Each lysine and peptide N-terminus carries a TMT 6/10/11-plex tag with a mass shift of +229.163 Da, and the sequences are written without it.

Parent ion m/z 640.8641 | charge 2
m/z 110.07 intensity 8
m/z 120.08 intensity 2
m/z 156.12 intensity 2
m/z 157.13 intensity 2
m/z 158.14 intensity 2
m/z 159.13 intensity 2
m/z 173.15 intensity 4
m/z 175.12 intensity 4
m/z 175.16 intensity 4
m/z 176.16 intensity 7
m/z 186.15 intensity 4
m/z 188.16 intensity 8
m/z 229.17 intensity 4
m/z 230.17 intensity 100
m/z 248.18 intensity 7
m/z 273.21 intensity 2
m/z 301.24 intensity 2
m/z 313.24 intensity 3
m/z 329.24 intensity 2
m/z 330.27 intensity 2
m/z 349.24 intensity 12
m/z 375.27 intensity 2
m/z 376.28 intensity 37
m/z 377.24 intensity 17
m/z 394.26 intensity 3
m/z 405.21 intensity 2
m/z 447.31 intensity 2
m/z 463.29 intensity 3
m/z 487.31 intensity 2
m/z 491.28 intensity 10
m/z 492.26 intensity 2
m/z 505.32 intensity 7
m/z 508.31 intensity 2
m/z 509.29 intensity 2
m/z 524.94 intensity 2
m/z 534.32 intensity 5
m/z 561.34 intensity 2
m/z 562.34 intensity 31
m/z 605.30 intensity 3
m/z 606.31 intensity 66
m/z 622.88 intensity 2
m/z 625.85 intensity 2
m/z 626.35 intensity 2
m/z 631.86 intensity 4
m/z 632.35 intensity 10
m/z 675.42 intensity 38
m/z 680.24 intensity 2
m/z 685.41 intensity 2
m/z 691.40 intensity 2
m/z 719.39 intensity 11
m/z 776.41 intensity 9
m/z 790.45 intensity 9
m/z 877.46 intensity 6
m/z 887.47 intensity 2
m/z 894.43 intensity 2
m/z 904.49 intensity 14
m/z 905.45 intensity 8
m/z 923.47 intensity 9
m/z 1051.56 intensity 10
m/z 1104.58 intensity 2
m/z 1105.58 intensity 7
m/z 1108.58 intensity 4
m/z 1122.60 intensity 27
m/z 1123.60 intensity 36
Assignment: FNDLGEK (99%)
Modified residues: only the fixed ones; Molecular formula: C52[13C]8H95N11[15N]2O17; Share of listed intensity explained: 67%; Backbone bonds with an ion: 6 of 6; Protein match: Albumin (ALB, P35747); Location: 35-41; Organism: Equus caballus; Precursor neutral mass: 1279.714 Da; Order taken from the database: none
Ion assignments: F immonium 120.08, whole tag 230.17, a1 349.24, y1 376.28, b1 377.24, a2 463.29, y2-H2O 487.31, b2 491.28, y2 505.32, y3 562.34, b3 606.31, precursor-H2O^2 631.86, precursor-NH3^2 632.35, y4 675.42, a4 691.40, b4 719.39, b5 776.41, y5 790.45, a6 877.46, y6-NH3 887.47, y6 904.49, b6 905.45

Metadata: Organism of origin: Equus caballus. Conditions of this sample: strain: Warmblood; material: gluteus medius muscle; mixed groups: myofibrillar myopathy and control horses in one TMT10 set; extract: RIPA buffer protein extract, tryptic peptides. Protease for the digest: trypsin. Instrument for these spectra: Q Exactive HF.